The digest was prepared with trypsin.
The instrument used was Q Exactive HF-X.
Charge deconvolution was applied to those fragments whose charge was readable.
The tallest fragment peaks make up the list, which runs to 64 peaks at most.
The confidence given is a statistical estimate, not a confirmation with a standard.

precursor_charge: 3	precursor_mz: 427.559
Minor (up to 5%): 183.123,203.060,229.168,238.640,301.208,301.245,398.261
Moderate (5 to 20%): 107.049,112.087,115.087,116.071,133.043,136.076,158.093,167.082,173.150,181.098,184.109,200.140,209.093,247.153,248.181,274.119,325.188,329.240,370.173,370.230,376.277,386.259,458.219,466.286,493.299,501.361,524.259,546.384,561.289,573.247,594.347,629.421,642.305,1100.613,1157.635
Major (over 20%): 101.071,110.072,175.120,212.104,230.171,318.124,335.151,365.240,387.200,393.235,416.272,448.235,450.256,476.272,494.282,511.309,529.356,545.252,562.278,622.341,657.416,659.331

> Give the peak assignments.
175.12 -> y1 | 335.15 -> y2 | 448.24 -> y3 | 562.28 -> y4 | 659.33 -> y5 | 393.24 -> b1 | 494.28 -> b2 | 622.34 -> b3 | 158.09 -> y1-NH3 | 318.12 -> y2-NH3 | 545.25 -> y4-NH3 | 642.31 -> y5-NH3 | 476.27 -> b2-H2O | 365.24 -> a1 | 466.29 -> a2 | 594.35 -> a3 | 184.11 -> int PN-CO | 212.10 -> int PN | 325.19 -> int PNI | 101.07 -> Q immonium | 112.09 -> R-NH3 immonium | 133.04 -> C(cam) immonium | 136.08 -> Y immonium | 230.17 -> whole tag

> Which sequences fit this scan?
[TMT6plex]-YTQPNIC[Carbamidomethyl]R
Reliability: very strong